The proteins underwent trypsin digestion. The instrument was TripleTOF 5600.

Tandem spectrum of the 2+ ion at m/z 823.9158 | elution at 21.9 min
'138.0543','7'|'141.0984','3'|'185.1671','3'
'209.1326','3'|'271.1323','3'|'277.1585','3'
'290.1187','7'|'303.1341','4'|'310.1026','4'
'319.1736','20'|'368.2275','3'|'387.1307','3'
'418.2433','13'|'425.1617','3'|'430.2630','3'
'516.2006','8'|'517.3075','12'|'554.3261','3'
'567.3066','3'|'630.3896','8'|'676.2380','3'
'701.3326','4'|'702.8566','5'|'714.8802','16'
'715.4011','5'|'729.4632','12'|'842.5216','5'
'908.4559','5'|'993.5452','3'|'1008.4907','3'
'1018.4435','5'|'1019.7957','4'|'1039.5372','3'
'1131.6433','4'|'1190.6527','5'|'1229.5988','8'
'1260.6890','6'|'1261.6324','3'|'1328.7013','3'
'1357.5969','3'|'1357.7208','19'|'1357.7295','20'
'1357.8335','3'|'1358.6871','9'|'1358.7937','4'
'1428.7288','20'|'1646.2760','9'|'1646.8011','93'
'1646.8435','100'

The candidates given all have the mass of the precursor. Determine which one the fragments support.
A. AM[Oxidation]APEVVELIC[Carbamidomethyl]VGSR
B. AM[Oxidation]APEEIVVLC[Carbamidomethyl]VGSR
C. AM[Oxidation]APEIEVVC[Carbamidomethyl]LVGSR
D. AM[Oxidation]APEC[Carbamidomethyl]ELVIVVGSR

Best fit: D
b and y ions matched in the spectrum: 11 for A, 11 for B, 11 for C and 16 for D.

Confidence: very high, 99%
Peaks accounted for: b3 290.1187; y3 319.1736; int. PEC[Carbamidomethyl] 387.1307; y4 418.2433; b5 516.2006; y5 517.3075; y6 630.3896; b6 676.2380; y13^2+ 714.8802; y7 729.4632; y8 842.5216; y10 1131.6433; b11 1229.5988; y11 1260.6890; b12 1328.7013; y12 1357.7208; y13 1428.7288; prec 1646.8435